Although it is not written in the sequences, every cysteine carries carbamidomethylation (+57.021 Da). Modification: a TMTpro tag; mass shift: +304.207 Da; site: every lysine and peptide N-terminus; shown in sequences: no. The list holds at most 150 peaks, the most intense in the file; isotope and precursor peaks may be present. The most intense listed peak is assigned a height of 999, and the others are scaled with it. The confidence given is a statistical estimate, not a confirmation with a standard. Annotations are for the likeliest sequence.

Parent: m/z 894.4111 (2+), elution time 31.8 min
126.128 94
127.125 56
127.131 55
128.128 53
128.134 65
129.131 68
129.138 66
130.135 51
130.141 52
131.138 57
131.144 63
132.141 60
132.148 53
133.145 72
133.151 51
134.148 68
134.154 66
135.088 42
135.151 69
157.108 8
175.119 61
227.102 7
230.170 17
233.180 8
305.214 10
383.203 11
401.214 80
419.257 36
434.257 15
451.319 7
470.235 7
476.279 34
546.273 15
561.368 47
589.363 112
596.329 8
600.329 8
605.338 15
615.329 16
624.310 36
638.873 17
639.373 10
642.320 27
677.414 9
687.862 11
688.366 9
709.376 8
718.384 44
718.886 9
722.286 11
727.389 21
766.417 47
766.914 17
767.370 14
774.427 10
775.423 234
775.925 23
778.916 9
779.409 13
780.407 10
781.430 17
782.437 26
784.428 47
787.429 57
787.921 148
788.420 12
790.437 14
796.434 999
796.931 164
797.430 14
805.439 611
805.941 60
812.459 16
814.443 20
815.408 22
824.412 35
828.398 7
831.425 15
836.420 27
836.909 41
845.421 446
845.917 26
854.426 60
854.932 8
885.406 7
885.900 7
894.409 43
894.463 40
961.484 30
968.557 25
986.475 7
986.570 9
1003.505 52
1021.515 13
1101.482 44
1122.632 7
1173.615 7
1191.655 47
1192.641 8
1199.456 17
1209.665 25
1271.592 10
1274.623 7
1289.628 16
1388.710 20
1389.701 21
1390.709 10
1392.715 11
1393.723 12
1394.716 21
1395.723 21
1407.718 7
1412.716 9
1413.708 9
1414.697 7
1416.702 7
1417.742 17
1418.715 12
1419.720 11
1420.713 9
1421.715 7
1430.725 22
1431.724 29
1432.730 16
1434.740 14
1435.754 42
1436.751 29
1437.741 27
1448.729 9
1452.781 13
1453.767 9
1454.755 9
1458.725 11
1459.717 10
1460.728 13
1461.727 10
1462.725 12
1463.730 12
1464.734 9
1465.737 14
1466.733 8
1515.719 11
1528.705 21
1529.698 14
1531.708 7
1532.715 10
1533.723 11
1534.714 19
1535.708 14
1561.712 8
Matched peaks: 175.12 -> y1 +R, 401.21 -> y3 +PE, 722.29 -> y6 +PGS(ph), 1199.46 -> y10, 419.26 -> b1 +N, 476.28 -> b2 +G, 589.36 -> b3 +L, 157.11 -> y1-18, 383.20 -> y3-18, 470.24 -> y4-98, 624.31 -> y6-98, 1101.48 -> y10-98, 1271.59 -> y12-98, 812.46 -> b6-98, 968.56 -> b7-98, 1122.63 -> b9-98, 1289.63 -> b10-98, 1515.72 -> b12-98, 561.37 -> a3, 845.42 -> parent-98(2+), 885.41 -> parent-18(2+), 894.41 -> parent(2+), 305.21 -> whole tag, 126.13 -> tag reporter, 127.13 -> tag reporter, 127.13 -> tag reporter, 128.13 -> tag reporter, 128.13 -> tag reporter, 129.13 -> tag reporter, 129.14 -> tag reporter, 130.14 -> tag reporter, 130.14 -> tag reporter, 131.14 -> tag reporter, 131.14 -> tag reporter, 132.14 -> tag reporter, 132.15 -> tag reporter, 133.15 -> tag reporter, 133.15 -> tag reporter, 134.15 -> tag reporter, 134.15 -> tag reporter, 135.15 -> tag reporter, 845.92 -> parent-98(2+) 13C, 885.90 -> parent-18(2+) 13C
Possible identities:
#1 NGLPGS(ph)RPGS(ph)PER - 99%
Modified residues: phosphorylation on S6 and phosphorylation on S10
Elemental formula: C62[13C]7H117N21[15N]2O28P2
Theoretical neutral mass: 1786.8089 Da
Precursor error: -0.7 ppm
Matched intensity: 36%
Bond coverage: 6 of 12
From protein: Histone acetyltransferase KAT5 (KAT5, Q92993)
Residues whose order the peaks leave open: P4-R7, P8-S10, P11-E12

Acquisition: Organism(s): Homo sapiens. SDS lysis, reduction/alkylation, methanol/chloroform precipitation, Lys-C/trypsin digestion, Fe-NTA phosphopeptide enrichment, TMTpro 18plex labelling, high-pH reversed-phase fractionation into 24 fractions, LC-MS/MS on Orbitrap Ascend. Sample details: run type: fraction series; extract: Fe-NTA phosphopeptide enrichment; fraction: 19. Protease used: trypsin. Instrument: Orbitrap Ascend; fragmentation: HCD.